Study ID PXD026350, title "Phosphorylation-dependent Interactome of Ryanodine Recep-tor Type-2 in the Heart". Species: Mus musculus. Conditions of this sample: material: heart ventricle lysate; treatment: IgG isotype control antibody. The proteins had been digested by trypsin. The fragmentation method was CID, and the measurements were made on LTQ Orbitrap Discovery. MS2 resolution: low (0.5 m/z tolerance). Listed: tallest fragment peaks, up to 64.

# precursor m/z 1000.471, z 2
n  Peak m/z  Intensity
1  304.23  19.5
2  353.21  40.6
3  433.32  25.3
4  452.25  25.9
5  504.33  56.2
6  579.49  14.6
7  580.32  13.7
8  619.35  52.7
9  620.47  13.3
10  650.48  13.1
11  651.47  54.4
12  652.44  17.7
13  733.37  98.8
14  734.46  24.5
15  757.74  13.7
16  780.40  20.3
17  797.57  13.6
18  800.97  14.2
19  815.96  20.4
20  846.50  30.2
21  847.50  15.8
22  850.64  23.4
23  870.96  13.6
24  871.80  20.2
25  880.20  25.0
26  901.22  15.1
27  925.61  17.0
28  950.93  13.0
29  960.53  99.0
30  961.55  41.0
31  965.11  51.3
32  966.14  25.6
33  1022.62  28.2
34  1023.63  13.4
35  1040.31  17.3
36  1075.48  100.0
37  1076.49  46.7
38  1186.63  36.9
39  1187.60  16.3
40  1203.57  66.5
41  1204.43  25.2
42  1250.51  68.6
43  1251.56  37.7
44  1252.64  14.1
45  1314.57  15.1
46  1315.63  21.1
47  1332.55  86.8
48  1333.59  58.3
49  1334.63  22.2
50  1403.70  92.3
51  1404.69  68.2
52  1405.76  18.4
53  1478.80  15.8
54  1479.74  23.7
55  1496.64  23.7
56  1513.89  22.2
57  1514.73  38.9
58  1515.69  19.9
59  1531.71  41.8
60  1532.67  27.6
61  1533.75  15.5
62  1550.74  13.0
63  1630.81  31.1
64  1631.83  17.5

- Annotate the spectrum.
  1075.48 [y9] | 960.53 [y8] | 733.37 [y6] | 1403.70 [y12] | 1332.55 [y11] | 1404.69 [y12 13C] | 1203.57 [y10] | 1333.59 [y11 13C] | 504.33 [y4] | 651.47 [b6-NH3] | 619.35 [y5] | 1076.49 [y9 13C] | 1531.71 [y13] | 961.55 [y8 13C] | 353.21 [b3-NH3] | 1514.73 [y13-NH3] | 1630.81 [y14] | 846.50 [y7] | 1022.62 [b9-H2O] | 1532.67 [y13 13C] | 452.25 [b4-NH3] | 433.32 [y3] | 1204.43 [y10 13C] | 880.20 [y15^2] | 734.46 [y6 13C] | 1479.74 [b13-NH3] | 1496.64 [b13] | 1315.63 [y11-NH3] | 815.96 [y14^2] | 780.40 [b7-NH3] | 1515.69 [y13-NH3 13C] | 304.23 [y2] | 652.44 [b6-NH3 13C] | 1631.83 [y14 13C] | 925.61 [b8] | 847.50 [y7 13C] | 1478.80 [b13-H2O] | 1314.57 [y11-H2O] | 579.49 [b5-H2O] | 870.96 [y15-H2O^2] | 797.57 [b7] | 1023.63 [b9-H2O 13C] | 620.47 [y5 13C] | 650.48 [b6-H2O] | 1550.74 [b14-NH3]

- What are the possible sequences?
    QLQVQAEQDNLNDAEER: near certain, 99%

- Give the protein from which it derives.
  Myosin-6 (Myh6, Q02566), residues 890 to 906.